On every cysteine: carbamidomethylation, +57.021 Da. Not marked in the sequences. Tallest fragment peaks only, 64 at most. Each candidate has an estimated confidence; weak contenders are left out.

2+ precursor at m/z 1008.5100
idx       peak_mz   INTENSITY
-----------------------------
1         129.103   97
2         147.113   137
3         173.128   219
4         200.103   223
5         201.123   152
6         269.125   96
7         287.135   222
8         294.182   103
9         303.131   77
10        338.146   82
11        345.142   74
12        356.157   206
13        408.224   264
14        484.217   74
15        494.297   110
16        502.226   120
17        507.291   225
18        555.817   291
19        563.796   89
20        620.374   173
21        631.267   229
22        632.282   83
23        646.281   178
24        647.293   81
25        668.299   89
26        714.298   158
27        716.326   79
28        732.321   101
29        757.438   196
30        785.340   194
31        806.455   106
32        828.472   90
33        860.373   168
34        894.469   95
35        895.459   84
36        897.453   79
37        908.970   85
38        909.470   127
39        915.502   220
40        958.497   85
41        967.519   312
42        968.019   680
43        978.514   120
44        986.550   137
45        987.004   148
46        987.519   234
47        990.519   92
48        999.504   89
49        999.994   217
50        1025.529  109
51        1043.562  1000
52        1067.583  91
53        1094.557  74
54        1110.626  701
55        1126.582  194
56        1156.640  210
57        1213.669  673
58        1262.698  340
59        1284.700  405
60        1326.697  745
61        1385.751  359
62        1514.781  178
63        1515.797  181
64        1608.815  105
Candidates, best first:
- (carb)-GVSSQETAGIGASAHLVNFK - 99%
Modifications: carbamylation on the N-terminus
Calculated monoisotopic mass: 2015.0072 Da
Bond coverage: 18 of 19
From protein: Nicotinamide phosphoribosyltransferase (NAMPT, P43490)
Protein's organism: Homo sapiens
Precursor neutral mass: 2015.005 Da
Order not fixed by the main ion series: S4-Q5
Ion assignments: y1-H2O = 129.103, y1 = 147.113, b2 = 200.103, b3-H2O = 269.125, b3 = 287.135, y2 = 294.182, int. SSQ = 303.131, int. SQE = 345.142, b4-H2O = 356.157, y3 = 408.224, b5-H2O = 484.217, b5 = 502.226, y4 = 507.291, y5 = 620.374, b6 = 631.267, b7-H2O = 714.298, b7 = 732.321, y6 = 757.438, b8-H2O = 785.340, y7 = 828.472, b9 = 860.373, y18^2 = 908.970, y18^2 13C = 909.470, y8 = 915.502, y19^2 = 958.497, y9 = 986.550, precursor-H2O^2 = 999.504, precursor-NH3^2 = 999.994, y10 = 1043.562, y11 = 1156.640, y12 = 1213.669, y13 = 1284.700, y14 = 1385.751, y15 = 1514.781, y15 13C = 1515.797

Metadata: The sample derives from Homo sapiens. Recorded for this sample: run type: fraction series; strain: HEK293; material: cells; fraction: 09. Proteins were subjected to digestion with trypsin. Fragmentation method: HCD.